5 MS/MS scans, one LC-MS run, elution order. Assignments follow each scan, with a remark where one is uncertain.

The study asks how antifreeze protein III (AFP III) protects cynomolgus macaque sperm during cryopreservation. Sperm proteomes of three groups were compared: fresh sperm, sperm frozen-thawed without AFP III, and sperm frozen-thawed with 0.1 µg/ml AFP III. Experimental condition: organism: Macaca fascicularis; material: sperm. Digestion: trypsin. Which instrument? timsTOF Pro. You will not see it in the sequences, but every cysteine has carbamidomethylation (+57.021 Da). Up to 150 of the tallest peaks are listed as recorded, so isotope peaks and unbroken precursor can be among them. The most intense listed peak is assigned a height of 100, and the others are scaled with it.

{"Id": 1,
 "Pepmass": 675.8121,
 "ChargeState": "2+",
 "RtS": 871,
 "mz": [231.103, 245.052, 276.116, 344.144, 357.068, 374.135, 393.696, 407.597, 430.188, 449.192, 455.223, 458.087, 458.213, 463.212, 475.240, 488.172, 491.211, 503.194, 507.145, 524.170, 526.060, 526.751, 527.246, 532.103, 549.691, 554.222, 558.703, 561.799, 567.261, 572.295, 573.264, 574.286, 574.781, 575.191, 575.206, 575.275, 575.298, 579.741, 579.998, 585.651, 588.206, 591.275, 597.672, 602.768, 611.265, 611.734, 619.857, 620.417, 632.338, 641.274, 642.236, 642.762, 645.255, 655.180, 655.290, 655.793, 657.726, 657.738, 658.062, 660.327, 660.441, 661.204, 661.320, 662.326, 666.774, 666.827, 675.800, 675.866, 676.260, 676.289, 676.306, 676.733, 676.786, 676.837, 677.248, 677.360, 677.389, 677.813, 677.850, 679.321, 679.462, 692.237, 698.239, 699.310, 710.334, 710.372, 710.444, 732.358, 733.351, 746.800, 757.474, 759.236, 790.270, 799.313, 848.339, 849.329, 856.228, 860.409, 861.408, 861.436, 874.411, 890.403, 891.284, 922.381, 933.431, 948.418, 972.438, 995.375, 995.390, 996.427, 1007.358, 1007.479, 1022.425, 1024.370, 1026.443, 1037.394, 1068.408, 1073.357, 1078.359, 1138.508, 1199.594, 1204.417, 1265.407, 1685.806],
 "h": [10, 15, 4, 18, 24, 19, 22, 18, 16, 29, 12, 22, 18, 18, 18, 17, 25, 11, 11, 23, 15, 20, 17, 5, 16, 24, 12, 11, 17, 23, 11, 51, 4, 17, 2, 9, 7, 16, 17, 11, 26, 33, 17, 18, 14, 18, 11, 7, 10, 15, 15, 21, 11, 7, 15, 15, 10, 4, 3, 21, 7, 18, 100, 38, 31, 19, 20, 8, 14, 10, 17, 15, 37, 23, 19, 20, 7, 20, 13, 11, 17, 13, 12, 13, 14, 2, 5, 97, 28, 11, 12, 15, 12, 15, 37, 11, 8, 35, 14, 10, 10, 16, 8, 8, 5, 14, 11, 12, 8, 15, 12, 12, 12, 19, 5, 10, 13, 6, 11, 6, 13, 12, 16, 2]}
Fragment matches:
* 574.286 = y6
* 661.320 = y7
* 732.358 = y8
* 860.409 = y9
* 1007.479 = y10
* 344.144 = b3
* 491.211 = b4
* 972.438 = b10-H2O
* 463.212 = a4
* 662.326 = y7 isotope
* 861.408 = y9 isotope
Proposed peptide: VDEFQASGGVGER
Estimated confidence: high
Formula: C56H87N17O22
Mass error: -8.5 ppm
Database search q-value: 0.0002

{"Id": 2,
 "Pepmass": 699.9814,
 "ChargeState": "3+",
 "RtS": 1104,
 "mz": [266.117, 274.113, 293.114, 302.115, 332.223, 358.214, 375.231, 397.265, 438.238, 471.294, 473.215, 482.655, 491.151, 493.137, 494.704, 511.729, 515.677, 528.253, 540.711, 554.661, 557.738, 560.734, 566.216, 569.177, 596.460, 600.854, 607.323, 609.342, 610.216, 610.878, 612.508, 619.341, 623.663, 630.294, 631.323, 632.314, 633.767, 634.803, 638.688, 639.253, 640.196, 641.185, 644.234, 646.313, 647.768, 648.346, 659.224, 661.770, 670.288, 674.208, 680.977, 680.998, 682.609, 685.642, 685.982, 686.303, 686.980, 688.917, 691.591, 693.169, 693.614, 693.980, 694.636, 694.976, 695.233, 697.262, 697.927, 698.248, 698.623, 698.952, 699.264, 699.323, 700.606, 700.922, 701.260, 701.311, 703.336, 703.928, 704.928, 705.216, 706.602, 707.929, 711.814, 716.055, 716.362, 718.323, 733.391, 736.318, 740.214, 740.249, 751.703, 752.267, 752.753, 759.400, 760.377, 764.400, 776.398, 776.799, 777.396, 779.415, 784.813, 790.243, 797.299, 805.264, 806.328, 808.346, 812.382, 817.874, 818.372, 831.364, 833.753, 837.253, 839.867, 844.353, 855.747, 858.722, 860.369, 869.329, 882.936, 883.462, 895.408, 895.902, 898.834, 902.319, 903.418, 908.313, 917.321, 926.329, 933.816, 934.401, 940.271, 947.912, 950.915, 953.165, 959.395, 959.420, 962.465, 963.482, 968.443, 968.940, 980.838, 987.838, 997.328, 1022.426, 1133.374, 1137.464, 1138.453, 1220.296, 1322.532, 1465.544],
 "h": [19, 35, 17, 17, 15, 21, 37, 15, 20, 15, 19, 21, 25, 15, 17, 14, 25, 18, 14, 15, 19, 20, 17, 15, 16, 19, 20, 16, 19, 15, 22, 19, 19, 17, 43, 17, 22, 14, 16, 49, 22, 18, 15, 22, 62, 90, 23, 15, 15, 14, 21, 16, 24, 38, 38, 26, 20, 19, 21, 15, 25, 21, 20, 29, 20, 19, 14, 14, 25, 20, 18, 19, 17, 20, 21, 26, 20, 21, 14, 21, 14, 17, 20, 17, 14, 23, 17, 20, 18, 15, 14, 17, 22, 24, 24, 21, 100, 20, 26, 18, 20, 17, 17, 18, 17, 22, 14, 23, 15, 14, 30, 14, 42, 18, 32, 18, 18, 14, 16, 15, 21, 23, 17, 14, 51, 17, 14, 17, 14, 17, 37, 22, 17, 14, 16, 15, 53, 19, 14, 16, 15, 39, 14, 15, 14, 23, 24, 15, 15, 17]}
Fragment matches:
* 375.231 = y3
* 648.346 = y5
* 776.398 = y6
* 962.465 = y7
* 903.418 = y14++
* 293.114 = b2
* 646.313 = b5
* 934.401 = b7
* 1322.532 = b10
* 661.770 = b10++
* 471.294 = y4-NH3
* 631.323 = y5-NH3
* 959.420 = y15-NH3++
* 797.299 = b12-NH3++
* 693.980 = precursor-H2O+++
* 777.396 = y6 isotope
Proposed peptide: YEKPQCQSDWQCLGK[+43.0058]K
Estimated confidence: very low
Next best: YEKPQCQSDWQCLGKK[+43.0058] (very low)
The peaks do not settle the modification site.

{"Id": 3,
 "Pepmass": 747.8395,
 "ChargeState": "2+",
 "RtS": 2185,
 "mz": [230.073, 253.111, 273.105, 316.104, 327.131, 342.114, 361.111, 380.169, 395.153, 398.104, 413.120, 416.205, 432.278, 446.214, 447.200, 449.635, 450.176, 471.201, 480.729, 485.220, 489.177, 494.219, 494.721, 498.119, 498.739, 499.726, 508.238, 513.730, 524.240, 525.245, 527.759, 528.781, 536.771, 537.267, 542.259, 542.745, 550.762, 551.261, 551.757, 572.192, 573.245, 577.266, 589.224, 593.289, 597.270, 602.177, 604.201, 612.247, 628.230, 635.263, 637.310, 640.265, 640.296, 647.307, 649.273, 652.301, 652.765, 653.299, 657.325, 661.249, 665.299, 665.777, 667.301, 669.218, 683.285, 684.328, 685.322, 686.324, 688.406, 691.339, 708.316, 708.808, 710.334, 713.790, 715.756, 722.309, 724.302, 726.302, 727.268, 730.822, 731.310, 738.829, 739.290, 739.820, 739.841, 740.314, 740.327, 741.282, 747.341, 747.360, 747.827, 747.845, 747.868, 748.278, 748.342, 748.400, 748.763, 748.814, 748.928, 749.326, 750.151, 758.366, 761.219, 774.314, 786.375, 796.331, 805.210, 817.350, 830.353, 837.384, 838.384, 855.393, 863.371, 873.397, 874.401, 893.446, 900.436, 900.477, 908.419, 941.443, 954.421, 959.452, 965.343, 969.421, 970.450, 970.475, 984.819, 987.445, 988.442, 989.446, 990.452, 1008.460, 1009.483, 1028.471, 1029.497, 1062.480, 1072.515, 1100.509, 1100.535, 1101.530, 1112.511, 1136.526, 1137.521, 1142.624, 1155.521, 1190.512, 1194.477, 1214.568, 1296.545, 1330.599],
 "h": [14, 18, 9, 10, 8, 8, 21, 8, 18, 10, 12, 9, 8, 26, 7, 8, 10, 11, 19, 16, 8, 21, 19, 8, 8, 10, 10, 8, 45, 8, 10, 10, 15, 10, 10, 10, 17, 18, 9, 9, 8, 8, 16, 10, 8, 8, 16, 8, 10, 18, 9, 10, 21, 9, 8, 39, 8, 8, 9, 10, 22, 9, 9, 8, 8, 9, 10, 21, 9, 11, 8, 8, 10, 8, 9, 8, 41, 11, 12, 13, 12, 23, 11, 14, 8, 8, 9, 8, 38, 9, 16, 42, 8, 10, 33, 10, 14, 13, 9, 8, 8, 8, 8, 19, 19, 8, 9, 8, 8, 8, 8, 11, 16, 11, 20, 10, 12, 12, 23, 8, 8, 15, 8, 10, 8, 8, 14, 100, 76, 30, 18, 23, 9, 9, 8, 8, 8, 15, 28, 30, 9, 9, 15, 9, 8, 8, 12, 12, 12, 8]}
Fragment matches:
* 395.153 = y3
* 508.238 = y4
* 685.322 = b6
* 786.375 = b7
* 873.397 = b8
* 987.445 = b9
* 494.219 = b9++
* 1100.535 = b10
* 550.762 = b10++
* 1214.568 = b11
* 665.299 = b12++
* 667.301 = b6-H2O
* 855.393 = b8-H2O
* 969.421 = b9-H2O
* 485.220 = b9-H2O++
* 542.259 = b10-NH3++
* 657.325 = a6
* 959.452 = a9
* 738.829 = precursor-H2O++
* 747.845 = precursor++
* 494.721 = b9++ isotope
* 551.261 = b10++ isotope
* 748.342 = precursor++ isotope
* 988.442 = b9 isotope
* 989.446 = b9 2nd isotope
* 990.452 = b9 3rd isotope
* 1101.530 = b10 isotope
Proposed peptide: LTGFHETSNINDF
Estimated confidence: very high
Formula: C66H95N17O23
Mass error: -9.5 ppm
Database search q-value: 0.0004

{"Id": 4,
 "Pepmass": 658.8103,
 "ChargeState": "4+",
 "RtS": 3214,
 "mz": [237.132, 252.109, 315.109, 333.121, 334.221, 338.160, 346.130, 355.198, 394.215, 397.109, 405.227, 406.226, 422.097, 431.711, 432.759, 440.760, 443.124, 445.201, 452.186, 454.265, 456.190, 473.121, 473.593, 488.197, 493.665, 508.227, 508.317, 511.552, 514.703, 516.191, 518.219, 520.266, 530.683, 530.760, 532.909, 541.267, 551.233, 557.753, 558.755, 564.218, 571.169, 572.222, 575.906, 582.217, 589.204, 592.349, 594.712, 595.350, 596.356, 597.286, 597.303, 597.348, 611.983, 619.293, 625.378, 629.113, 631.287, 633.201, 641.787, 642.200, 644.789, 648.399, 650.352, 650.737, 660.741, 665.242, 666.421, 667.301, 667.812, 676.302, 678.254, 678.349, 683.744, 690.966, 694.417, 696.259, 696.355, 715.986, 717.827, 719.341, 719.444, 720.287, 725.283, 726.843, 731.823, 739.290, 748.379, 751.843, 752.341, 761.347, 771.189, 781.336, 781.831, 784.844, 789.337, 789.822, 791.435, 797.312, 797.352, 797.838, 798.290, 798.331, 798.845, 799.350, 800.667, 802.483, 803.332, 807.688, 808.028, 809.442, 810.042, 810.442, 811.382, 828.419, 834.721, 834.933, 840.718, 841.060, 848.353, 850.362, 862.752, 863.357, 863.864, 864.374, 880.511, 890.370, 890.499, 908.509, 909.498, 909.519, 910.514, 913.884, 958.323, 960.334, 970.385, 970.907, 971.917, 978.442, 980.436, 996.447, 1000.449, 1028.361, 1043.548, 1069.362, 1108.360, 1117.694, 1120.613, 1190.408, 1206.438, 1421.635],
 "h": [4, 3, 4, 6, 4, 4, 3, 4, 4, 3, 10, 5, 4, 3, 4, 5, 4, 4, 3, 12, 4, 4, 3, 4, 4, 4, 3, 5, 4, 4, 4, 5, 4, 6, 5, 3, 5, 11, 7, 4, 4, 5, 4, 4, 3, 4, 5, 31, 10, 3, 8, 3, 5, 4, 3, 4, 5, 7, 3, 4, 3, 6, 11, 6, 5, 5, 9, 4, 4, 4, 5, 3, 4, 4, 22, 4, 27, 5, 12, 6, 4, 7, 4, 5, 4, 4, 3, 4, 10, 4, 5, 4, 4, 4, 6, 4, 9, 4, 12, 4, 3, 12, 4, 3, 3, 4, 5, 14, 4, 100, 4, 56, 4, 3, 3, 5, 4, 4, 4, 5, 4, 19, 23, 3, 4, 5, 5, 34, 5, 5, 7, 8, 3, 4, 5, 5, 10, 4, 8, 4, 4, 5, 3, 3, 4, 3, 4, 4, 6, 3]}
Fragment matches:
* 748.379 = y6
* 431.711 = y7++
* 557.753 = y9++
* 631.287 = y10++
* 797.352 = y13++
* 595.350 = b5
* 694.417 = b6
* 809.442 = b7
* 405.227 = b7++
* 908.509 = b8
* 791.435 = b7-H2O
* 890.499 = b8-H2O
* 666.421 = a6
* 880.511 = a8
* 315.109 = CTA-H2O internal
* 333.121 = CTA internal
* 596.356 = b5 isotope
* 810.442 = b7 isotope
* 909.519 = b8 isotope
Proposed peptide: LVRPEVDVMCTAFHDNEET[-18.0106]FLK
Estimated confidence: very low
Next best: LVRPEVDVMCTAFHD[-18.0106]NEETFLK (very low); LVRPEVDVMCTAFHDNE[-18.0106]ETFLK (very low); LVRPEVDVMCTAFHDNEE[-18.0106]TFLK (very low)
The peaks do not settle the modification site.

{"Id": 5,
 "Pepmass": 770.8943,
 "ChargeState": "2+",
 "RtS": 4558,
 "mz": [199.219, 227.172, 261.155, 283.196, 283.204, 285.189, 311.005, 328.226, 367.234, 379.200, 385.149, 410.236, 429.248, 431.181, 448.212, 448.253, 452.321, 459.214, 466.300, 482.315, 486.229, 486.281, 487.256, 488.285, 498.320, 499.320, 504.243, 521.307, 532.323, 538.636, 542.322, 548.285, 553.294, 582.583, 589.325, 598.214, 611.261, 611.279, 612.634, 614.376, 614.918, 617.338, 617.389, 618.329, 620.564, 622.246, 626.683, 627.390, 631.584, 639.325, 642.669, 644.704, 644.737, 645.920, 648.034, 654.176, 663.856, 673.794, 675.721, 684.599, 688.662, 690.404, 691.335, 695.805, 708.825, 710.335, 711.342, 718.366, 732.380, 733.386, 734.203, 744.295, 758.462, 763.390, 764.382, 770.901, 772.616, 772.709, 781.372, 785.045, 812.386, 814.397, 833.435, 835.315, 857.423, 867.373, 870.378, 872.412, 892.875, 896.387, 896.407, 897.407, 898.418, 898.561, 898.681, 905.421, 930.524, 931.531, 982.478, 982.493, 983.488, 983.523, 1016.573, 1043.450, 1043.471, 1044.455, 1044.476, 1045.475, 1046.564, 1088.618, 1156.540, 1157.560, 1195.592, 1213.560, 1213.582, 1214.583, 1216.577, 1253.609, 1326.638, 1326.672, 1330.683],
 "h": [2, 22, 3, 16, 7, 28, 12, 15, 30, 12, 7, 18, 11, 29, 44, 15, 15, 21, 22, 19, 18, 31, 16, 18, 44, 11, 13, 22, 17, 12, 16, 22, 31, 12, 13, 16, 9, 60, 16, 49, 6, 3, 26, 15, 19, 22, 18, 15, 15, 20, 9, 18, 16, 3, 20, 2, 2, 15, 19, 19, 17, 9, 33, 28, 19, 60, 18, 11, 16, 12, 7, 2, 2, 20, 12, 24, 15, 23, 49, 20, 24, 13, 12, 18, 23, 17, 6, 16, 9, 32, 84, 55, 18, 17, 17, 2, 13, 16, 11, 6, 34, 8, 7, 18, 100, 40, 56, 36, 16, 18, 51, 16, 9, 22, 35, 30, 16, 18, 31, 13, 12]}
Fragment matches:
* 448.212 = y4
* 611.279 = y5
* 710.335 = y6
* 781.372 = y7
* 896.407 = y8
* 1043.471 = y9
* 1156.540 = y10
* 1213.582 = y11
* 1326.672 = y12
* 328.226 = b3
* 498.320 = b5
* 930.524 = b9
* 431.181 = y4-NH3
* 1195.592 = y11-H2O
* 367.234 = b4-H2O
* 627.390 = b6-H2O
* 770.901 = precursor++
* 499.320 = b5 isotope
* 711.342 = y6 isotope
* 897.407 = y8 isotope
* 898.418 = y8 2nd isotope
* 1044.476 = y9 isotope
* 1045.475 = y9 2nd isotope
* 1214.583 = y11 isotope
Proposed peptide: TLLGLFDAVYASDR
Estimated confidence: very high
Formula: C70H109N17O22
Mass error: -12.5 ppm
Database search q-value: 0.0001